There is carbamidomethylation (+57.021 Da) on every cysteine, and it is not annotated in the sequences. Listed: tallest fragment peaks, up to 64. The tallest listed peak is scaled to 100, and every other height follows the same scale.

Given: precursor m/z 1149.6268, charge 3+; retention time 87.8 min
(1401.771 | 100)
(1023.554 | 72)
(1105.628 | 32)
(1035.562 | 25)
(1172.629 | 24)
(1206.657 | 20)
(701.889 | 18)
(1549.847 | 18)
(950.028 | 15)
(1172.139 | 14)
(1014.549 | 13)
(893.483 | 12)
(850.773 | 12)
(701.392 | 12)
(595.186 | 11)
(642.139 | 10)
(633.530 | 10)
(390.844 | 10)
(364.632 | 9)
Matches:
1) GTTVIHQQGLPPLSNLELFPQAPLLTLETYR: 60%
Peaks accounted for:
mz,ion
701.39,y12 2+
701.89,y12 2+ M+1
893.48,b17 2+
950.03,b18 2+
1014.55,b19-H2O 2+
1023.55,b19 2+
1035.56,b10
1105.63,y9
1206.66,y21 2+
1401.77,y12

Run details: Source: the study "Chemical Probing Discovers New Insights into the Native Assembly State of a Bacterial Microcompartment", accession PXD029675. The sample analysed here came from Salmonella enterica subsp. enterica serovar Typhimurium str. LT2. Sample details: strain: LT2; treatment: DSSO cross-linker. The protease here was trypsin. Recorded with CID fragmentation (instrument: Orbitrap Fusion Lumos).